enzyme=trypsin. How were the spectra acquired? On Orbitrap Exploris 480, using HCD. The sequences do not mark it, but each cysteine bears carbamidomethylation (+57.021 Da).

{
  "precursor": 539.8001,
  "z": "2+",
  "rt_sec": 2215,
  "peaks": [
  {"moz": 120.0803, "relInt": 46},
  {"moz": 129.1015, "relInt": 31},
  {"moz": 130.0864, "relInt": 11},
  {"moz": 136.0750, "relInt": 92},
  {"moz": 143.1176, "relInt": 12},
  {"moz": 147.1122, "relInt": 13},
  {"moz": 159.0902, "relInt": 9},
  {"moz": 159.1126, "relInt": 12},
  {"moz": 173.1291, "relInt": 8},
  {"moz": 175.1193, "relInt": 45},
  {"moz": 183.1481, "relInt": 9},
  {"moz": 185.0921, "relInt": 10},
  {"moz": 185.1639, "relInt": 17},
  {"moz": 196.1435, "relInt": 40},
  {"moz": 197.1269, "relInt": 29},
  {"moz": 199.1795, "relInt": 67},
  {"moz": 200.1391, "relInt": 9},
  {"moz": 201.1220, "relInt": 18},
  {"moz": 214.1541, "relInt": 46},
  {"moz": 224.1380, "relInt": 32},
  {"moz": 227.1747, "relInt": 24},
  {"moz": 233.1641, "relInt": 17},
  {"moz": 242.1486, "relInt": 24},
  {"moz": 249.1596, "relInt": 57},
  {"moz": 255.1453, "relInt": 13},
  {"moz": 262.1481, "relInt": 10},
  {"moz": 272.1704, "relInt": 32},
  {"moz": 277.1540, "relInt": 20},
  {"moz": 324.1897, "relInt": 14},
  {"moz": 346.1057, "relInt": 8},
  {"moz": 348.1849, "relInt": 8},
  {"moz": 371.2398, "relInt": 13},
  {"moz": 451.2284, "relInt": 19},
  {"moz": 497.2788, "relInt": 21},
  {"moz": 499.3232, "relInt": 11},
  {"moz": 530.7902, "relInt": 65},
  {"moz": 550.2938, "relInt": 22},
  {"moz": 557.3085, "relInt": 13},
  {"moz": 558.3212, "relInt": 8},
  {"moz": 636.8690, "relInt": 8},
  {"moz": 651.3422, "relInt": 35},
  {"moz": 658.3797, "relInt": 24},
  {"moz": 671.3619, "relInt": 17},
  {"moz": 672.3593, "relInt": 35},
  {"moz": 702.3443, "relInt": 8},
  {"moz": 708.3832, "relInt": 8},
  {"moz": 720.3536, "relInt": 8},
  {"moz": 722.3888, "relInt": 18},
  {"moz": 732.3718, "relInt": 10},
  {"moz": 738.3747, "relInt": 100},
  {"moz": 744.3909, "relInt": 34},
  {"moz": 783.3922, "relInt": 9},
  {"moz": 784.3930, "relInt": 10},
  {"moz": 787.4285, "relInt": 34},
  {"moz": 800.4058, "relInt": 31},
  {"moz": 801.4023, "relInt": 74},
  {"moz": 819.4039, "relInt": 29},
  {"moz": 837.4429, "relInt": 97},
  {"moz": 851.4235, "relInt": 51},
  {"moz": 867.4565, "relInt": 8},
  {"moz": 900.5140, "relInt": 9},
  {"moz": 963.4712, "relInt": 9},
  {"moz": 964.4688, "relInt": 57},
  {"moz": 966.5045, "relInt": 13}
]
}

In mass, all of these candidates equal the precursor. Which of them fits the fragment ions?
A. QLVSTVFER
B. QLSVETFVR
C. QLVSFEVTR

QLVSTVFER, labeled A. Matched b and y ions: 7 for A, 4 for B and 5 for C.

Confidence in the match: 99%
Explained peaks: 738.3747 is y_6, 837.4429 is y_7, 530.7902 is precursor-H2O++, 120.0803 is imm F, 214.1541 is a_2, 175.1193 is y_1, 651.3422 is y_5, 224.1380 is b_2-H2O, 242.1486 is b_2, 550.2938 is y_4, 451.2284 is y_3, 324.1897 is b_3-NH3